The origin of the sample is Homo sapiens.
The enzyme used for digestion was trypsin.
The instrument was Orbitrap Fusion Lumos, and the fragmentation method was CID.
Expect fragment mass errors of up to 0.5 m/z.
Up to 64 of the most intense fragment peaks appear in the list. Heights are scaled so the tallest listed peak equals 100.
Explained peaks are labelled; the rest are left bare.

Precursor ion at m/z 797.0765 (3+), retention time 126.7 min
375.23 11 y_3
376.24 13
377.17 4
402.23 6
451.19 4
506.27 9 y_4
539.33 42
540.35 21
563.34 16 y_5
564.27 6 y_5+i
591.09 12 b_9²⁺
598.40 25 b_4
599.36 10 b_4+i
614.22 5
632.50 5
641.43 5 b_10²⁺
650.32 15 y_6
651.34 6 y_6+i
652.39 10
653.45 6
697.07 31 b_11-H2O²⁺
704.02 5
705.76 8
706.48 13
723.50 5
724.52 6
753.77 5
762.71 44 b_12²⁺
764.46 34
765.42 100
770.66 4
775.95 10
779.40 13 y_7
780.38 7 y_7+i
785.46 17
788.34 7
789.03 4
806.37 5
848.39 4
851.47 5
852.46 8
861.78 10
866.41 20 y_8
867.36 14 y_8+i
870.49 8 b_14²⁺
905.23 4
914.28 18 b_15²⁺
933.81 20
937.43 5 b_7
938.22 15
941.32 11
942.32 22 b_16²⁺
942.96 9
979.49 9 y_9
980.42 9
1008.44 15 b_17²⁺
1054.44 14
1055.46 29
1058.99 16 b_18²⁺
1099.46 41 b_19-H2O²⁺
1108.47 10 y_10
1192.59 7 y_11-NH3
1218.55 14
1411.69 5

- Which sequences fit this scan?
  (+229.16)-SAPLPLENETEISESGMTVR
Confidence: high, 99%